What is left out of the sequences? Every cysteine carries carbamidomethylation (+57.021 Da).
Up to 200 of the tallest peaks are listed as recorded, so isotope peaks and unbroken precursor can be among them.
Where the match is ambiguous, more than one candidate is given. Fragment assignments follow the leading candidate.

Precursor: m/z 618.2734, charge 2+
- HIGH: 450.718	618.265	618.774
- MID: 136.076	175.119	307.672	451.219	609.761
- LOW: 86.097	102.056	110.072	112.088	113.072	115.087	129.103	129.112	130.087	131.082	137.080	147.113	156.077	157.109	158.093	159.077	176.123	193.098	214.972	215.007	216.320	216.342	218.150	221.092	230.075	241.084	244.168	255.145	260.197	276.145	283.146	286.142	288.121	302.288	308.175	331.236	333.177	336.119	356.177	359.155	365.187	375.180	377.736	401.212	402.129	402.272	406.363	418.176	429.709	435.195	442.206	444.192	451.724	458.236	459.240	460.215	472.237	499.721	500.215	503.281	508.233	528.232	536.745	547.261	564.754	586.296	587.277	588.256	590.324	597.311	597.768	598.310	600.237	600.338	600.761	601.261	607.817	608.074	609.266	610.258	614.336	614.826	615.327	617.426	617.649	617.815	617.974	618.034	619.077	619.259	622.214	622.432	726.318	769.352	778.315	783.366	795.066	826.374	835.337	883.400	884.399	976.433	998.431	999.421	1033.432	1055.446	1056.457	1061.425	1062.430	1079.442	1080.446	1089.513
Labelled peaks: y1 = 175.119; y3 = 401.212; y4 = 458.236; y5 = 614.336; y6 2+ = 365.187; y9 2+ = 450.718; y10 2+ = 508.233; y11 2+ = 536.745; b2 = 221.092; b3 = 336.119; b7 = 622.214; b8 = 778.315; b9 = 835.337; b9 2+ = 418.176; b11 = 1061.425; y1-H2O = 157.109; y1-NH3 = 158.093; y5-NH3 = 597.311; y6-H2O 2+ = 356.177; y7-NH3 = 769.352; y8-NH3 = 826.374; y9-NH3 = 883.400; y9-NH3 2+ = 442.206; y10-NH3 = 998.431; y10-NH3 2+ = 499.721; y11-NH3 = 1055.446; y11-NH3 2+ = 528.232; a2 = 193.098; a11 = 1033.432; p-H2O 2+ = 609.266; p-NH3 2+ = 609.761; imm. E = 102.056; imm. R-NH3 = 112.088; imm. R = 129.112; imm. Y = 136.076; imm. Y iso1 = 137.080; y1 iso1 = 176.123; y9 2+ iso1 = 451.219; y9 2+ iso2 = 451.724; y4 iso1 = 459.240; y5-NH3 iso1 = 598.310; p-NH3 2+ iso1 = 610.258; y9-NH3 iso1 = 884.399; y11-NH3 iso1 = 1056.457; b11 iso1 = 1062.430
Candidate: YGDGGGDRGPER 99%
Mods: none; Molecular formula: C49H74N18O20; Share of listed intensity explained: 27%; Bond coverage: 8 of 11; Observed mass: 1234.532 Da

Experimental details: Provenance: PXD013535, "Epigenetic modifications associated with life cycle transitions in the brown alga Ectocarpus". The biological material was derived from Ectocarpus siliculosus. Recorded for this sample: strain: Ec32; material: histones from isolated nuclei; extract: acid-extracted histones, SDS-PAGE gel band, protease digest. Enzyme: trypsin. Mass spectrometer: Q Exactive HF-X. Fragmentation method: HCD.